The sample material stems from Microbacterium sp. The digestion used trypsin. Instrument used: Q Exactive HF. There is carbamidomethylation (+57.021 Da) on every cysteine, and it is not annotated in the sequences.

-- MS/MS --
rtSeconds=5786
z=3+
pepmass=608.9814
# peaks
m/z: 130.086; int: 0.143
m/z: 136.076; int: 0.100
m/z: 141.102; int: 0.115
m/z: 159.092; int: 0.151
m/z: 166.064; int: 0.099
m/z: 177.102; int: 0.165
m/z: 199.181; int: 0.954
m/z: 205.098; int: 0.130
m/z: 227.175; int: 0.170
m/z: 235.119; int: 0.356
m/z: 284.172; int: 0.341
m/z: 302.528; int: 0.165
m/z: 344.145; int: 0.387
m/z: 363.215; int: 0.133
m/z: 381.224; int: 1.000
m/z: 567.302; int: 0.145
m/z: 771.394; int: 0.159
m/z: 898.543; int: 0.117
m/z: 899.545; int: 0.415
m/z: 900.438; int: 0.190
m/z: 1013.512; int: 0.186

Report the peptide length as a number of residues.
Residue count: 15.

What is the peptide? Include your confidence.
LLDDLNQLEGFWPHK 99%

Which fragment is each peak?
  284.17 y2
  381.22 y3
  567.30 y4
  771.39 y6
  900.44 y7
  1013.51 y8
  227.18 b2
  130.09 y1-NH3
  363.22 y3-H2O
  199.18 a2
  177.10 int GF-CO
  205.10 int GF
  235.12 int PH
  344.15 int LDD
  159.09 immonium W

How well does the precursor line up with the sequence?
The error is +1.0 ppm relative to the theoretical m/z of 608.9808.

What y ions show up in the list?
y2, y3, y4, y6, y7 and y8.